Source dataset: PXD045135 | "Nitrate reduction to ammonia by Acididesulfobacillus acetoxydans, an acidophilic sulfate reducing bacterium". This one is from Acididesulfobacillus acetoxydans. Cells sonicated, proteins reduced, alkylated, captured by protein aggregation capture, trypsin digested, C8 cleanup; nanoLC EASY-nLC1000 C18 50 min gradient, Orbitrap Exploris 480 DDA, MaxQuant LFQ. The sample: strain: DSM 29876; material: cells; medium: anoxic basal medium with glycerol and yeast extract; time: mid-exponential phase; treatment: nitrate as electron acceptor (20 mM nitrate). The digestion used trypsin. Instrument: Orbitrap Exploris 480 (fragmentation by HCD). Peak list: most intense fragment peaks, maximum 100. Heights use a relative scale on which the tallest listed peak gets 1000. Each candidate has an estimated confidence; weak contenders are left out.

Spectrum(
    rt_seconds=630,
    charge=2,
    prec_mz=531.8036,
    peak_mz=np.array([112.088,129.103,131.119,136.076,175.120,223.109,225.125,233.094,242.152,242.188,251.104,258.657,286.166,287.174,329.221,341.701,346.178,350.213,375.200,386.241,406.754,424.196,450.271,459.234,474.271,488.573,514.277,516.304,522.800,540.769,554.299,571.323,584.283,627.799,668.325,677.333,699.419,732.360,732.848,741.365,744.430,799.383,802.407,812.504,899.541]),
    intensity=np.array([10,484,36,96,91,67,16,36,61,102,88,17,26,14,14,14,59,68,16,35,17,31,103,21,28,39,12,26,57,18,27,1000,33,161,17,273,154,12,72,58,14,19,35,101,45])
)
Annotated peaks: 112.088 -> imm(R-NH3), 136.076 -> imm(Y), 175.120 -> y1, 223.109 -> a2, 233.094 -> b2-H2O, 242.188 -> int(LK), 251.104 -> b2, 286.166 -> y5²⁺, 329.221 -> int(SLK), 341.701 -> y6-NH3²⁺, 346.178 -> b3-H2O, 350.213 -> y6²⁺, 375.200 -> y3, 406.754 -> y7²⁺, 450.271 -> y8²⁺, 474.271 -> y4, 522.800 -> prec-H2O²⁺, 554.299 -> y5-NH3, 571.323 -> y5, 699.419 -> y6, 812.504 -> y7, 899.541 -> y8
Sequences that fit:
1. YSLKPVAER [secure]
Mass error: +5.4 ppm | Share of listed intensity explained: 60% | Backbone bonds with an ion: 7 of 8 | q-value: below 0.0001 | Species: Acididesulfobacillus acetoxydans | Measured neutral mass: 1061.593 Da